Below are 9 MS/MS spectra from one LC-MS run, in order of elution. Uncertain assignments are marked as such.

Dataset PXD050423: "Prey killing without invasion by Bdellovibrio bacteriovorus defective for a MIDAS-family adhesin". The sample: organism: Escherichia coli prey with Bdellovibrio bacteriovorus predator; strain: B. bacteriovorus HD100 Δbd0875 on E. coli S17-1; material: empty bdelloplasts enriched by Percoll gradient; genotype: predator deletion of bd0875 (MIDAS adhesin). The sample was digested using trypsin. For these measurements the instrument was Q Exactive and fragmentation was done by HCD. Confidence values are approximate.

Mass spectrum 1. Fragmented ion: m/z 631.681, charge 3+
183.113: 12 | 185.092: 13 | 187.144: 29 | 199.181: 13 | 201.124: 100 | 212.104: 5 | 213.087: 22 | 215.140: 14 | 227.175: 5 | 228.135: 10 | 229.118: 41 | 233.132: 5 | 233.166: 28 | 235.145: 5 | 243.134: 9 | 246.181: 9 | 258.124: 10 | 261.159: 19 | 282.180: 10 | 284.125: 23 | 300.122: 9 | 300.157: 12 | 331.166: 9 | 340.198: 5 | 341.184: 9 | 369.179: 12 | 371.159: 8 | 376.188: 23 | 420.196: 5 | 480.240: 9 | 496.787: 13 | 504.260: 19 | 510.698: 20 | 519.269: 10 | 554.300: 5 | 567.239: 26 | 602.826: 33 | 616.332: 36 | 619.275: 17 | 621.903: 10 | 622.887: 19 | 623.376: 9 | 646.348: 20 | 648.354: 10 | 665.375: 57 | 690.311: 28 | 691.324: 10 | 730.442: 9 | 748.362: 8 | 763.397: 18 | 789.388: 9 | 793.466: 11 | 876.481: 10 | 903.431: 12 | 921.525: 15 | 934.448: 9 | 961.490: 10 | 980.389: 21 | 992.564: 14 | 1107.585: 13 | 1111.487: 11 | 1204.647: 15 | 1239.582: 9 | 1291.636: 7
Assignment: DIFLLSPDAGAKPGHQVK (secure, 99%)
Ion assignments: 201.124 = a2, 665.375 = y6, 229.118 = b2, 602.826 = y12^2+, 376.188 = b3, 284.125 = PDA internal, 646.348 = y13^2+, 1204.647 = y12, 921.525 = y9, 992.564 = y10, 1107.585 = y11, 496.787 = y10^2+, 793.466 = y7, 519.269 = PGHQV internal, 648.354 = y6-17, 300.122 = SPD internal, 246.181 = y2, 371.159 = SPDA internal, 420.196 = PGHQ internal, 554.300 = y11^2+

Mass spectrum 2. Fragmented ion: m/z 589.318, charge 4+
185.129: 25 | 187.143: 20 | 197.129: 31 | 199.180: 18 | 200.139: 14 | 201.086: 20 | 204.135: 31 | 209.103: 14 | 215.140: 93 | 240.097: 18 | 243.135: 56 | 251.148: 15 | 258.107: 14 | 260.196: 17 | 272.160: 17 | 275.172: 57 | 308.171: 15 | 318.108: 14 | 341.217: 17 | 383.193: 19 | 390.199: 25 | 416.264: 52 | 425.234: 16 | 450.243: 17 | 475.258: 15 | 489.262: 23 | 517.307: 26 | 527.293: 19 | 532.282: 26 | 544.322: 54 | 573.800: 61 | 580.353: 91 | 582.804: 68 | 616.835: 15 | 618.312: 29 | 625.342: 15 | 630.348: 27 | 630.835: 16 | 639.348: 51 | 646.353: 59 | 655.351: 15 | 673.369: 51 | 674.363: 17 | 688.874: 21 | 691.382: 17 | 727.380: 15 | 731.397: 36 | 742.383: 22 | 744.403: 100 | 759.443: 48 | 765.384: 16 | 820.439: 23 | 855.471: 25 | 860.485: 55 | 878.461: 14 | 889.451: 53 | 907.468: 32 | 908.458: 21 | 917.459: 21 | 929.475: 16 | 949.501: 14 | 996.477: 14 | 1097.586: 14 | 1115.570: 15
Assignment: AALELAEQREKPTWLEVDAGK (probable, 90%)
Ion assignments: 275.172 = y3, 731.397 = y7, 204.135 = y2, 618.312 = y6, 390.199 = y4, 820.439 = y14-17^2+, 489.262 = y5, 450.243 = y8-18^2+, 1115.570 = y10, 1097.586 = y19-18^2+

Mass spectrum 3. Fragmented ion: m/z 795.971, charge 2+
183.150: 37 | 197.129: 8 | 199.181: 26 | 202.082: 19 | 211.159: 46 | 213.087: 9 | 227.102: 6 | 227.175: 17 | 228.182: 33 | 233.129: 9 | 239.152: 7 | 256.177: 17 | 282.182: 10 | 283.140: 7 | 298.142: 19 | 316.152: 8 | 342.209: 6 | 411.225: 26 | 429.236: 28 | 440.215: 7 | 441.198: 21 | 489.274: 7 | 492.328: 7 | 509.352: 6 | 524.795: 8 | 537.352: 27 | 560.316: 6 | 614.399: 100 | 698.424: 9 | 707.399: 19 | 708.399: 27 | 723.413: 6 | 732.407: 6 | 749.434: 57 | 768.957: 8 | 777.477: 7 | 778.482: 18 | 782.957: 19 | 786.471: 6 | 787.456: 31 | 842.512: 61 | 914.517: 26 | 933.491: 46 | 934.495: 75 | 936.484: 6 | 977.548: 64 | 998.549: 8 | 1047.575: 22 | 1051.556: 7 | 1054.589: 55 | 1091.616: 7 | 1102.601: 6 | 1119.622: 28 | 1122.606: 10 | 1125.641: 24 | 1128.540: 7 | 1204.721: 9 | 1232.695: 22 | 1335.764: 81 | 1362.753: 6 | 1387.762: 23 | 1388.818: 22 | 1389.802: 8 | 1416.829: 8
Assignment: RVPLAPDIDAAIIAR (secure, 98%)
Ion assignments: 614.399 = y6, 1335.764 = y13, 977.548 = b9, 842.512 = y8, 749.434 = b7, 1054.589 = y10, 228.182 = a2, 787.456 = precursor-17^2+, 1119.622 = b11, 537.352 = b5, 199.181 = II-28 internal, 1125.641 = y11, 1232.695 = b12, 441.198 = PDID internal, 227.175 = II internal, 256.177 = b2, 282.182 = PLA internal, 213.087 = PD internal, 197.129 = VP internal, 1416.829 = b14, 524.795 = b10^2+, 239.152 = b2-17, 489.274 = b9^2+, 560.316 = b11^2+, 732.407 = b7-17, 1102.601 = b11-17, 342.209 = y3-17

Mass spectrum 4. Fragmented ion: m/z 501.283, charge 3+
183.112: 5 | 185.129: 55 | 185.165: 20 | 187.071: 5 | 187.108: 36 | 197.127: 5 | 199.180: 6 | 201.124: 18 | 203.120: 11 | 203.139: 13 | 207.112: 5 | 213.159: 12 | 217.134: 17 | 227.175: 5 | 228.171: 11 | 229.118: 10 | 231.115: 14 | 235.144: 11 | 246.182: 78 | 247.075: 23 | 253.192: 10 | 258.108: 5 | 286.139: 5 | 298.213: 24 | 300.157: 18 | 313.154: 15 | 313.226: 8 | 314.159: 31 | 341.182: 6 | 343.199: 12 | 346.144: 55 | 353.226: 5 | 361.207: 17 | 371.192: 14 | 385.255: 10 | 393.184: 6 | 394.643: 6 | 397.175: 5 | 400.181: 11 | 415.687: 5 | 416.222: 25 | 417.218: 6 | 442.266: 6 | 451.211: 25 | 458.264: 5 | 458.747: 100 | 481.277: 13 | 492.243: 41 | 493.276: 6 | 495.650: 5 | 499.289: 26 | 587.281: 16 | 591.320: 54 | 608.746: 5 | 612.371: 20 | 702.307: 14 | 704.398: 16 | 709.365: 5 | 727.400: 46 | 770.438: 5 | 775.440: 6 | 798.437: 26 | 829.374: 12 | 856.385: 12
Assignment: KLAEGLDALVMDVK (secure, 99%)
Ion assignments: 246.182 = y2, 346.144 = VMD internal, 591.320 = y5, 727.400 = b7, 492.243 = y4, 798.437 = b8, 499.289 = b5, 612.371 = b6, 300.157 = EGL internal, 361.207 = y3, 704.398 = y6, 371.192 = LAEG internal, 481.277 = b5-18, 343.199 = y3-18, 228.171 = y2-18, 313.226 = b3, 775.440 = y7, 442.266 = b4, 493.276 = y9-18^2+, 258.108 = AEG internal, 286.139 = GLD internal, 770.438 = a8

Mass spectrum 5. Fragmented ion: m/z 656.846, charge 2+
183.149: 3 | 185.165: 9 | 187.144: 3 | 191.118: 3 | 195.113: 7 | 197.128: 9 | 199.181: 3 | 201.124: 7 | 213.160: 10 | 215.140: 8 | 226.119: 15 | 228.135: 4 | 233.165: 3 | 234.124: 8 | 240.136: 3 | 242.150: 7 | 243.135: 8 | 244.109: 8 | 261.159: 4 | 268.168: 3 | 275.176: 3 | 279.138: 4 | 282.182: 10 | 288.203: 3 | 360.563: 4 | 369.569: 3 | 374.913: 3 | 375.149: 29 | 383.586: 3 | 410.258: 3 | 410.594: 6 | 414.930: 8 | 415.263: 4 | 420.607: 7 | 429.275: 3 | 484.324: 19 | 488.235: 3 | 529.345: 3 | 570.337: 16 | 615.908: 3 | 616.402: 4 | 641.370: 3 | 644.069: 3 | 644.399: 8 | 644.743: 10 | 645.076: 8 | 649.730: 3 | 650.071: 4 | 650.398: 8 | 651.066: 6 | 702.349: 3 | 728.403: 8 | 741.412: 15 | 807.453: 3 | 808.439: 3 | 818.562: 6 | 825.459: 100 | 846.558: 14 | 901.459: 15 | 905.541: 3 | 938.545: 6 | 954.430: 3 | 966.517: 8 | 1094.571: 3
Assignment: MGWLPSAPQLGR (probable, 90%)
Ion assignments: 825.459 = y8, 375.149 = b3, 570.337 = y5, 728.403 = y7, 938.545 = y9, 807.453 = y8-18, 808.439 = y8-17, 641.370 = y6, 488.235 = b4

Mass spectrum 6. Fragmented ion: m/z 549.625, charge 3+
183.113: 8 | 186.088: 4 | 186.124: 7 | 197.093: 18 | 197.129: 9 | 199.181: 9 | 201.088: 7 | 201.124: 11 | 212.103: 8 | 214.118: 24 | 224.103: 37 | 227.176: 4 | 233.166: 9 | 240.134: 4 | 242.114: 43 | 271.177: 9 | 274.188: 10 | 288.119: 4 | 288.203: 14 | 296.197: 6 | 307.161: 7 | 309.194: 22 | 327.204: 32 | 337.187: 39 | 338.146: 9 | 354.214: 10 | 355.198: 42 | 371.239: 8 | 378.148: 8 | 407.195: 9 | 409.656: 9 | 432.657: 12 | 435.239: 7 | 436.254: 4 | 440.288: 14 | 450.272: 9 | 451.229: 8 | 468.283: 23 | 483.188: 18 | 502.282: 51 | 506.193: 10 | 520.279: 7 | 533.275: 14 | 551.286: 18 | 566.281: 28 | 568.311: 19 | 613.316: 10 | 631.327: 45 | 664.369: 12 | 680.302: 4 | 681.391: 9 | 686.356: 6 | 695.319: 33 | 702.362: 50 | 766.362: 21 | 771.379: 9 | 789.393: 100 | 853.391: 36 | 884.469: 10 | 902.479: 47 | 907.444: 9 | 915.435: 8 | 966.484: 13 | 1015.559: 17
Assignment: VNPGSIILSAEMM[Oxidation]LR (probable, 90%); else VNPGSIILSAEM[Oxidation]MLR (outside chance, 10%)
The doubt is over which residue is modified.
Ion assignments (best match): 789.393 = y7-64, 502.282 = y4-64, 702.362 = y6-64, 902.479 = y8-64, 631.327 = y11-18^2+, 242.114 = PGS internal, 355.198 = PGSI internal, 224.103 = PGS-18 internal, 853.391 = y7, 695.319 = y5, 566.281 = y4, 214.118 = b2, 468.283 = PGSII internal, 766.362 = y6, 568.311 = b6, 551.286 = b6-17, 197.093 = b2-17, 1015.559 = y9-64, 288.203 = y2, 966.484 = y8, 664.369 = b7-17, 681.391 = b7, 271.177 = y2-17, 371.239 = y3-64, 186.124 = a2, 435.239 = y3, 288.119 = SAE internal

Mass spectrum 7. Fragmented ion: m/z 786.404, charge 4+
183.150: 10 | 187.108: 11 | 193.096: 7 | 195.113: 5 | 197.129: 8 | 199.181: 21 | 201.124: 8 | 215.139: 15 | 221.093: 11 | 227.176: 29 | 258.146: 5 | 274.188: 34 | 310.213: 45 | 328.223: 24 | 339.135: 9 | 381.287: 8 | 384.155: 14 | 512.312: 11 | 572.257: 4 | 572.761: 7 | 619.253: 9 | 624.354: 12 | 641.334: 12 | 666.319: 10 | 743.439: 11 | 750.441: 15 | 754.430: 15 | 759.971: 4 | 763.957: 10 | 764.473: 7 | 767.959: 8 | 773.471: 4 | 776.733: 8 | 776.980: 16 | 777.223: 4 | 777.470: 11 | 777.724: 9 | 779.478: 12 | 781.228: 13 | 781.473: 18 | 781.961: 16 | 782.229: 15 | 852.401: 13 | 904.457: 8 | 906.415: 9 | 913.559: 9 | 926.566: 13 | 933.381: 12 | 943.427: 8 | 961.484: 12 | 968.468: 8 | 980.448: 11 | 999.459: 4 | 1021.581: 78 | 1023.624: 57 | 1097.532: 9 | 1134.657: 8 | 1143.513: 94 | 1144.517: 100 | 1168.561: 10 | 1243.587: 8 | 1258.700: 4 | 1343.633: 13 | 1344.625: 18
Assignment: APWVGITQDEAVAQNADNQLPGIISHIER (probable, 90%)
Ion assignments: 1021.581 = y9, 754.430 = y6, 641.334 = y5, 624.354 = b6, 1168.561 = b11, 1097.532 = b10, 968.468 = b9, 1134.657 = y10

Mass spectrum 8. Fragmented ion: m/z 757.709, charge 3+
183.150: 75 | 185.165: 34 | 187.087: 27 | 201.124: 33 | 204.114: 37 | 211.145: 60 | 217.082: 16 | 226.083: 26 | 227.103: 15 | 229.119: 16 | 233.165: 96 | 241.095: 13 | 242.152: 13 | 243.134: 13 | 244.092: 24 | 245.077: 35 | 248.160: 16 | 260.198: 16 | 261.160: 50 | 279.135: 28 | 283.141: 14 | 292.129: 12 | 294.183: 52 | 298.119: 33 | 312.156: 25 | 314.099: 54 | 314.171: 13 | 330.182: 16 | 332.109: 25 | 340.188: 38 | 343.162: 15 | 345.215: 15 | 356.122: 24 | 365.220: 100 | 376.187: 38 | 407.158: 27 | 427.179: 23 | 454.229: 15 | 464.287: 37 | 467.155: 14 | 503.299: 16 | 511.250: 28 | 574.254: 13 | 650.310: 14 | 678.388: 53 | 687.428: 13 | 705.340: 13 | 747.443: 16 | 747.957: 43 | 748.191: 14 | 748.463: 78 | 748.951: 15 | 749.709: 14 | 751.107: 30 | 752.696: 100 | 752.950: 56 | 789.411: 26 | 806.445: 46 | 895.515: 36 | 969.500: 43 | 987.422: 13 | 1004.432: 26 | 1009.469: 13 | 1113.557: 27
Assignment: FLDESLPLENGSYQDVVAFK (secure, 99%)
Ion assignments: 365.220 = y3, 233.165 = a2, 314.099 = DES-18 internal, 678.388 = y6, 294.183 = y2, 261.160 = b2, 806.445 = y7, 969.500 = y8, 376.187 = b3, 340.188 = PLE internal, 464.287 = y4, 511.250 = PLENG internal, 1113.557 = y10, 407.158 = YQD internal, 789.411 = y7-17, 332.109 = DES internal, 343.162 = QDV internal, 454.229 = PLEN internal, 705.340 = b6, 314.171 = DVV internal, 574.254 = b5-18

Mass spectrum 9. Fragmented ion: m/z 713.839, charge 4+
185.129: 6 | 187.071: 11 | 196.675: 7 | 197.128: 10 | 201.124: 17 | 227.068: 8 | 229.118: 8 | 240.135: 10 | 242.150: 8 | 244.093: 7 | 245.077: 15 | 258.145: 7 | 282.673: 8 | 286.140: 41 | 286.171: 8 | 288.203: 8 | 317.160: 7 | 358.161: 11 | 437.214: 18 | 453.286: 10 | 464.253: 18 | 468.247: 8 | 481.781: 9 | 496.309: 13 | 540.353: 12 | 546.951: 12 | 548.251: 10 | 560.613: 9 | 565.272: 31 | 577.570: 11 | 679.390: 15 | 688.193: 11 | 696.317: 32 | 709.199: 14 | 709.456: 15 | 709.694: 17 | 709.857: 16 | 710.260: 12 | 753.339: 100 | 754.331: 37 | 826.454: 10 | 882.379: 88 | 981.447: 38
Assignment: EGVITVEDGTGLEDELDVVEGMQFDR (uncertain, 55%); else EGVITVEDGTGLQDELDVVEGMQFDR isolated at M+1 (outside chance, 35%)
The fragments do not clearly separate these candidates.
Ion assignments (best match): 753.339 = y6, 882.379 = y7, 286.140 = b3, 981.447 = y8, 696.317 = y5, 565.272 = y4, 437.214 = y3, 201.124 = TV internal, 245.077 = ED internal, 187.071 = b2, 358.161 = LED internal, 548.251 = y4-17, 229.118 = VE internal, 227.068 = ED-18 internal, 258.145 = a3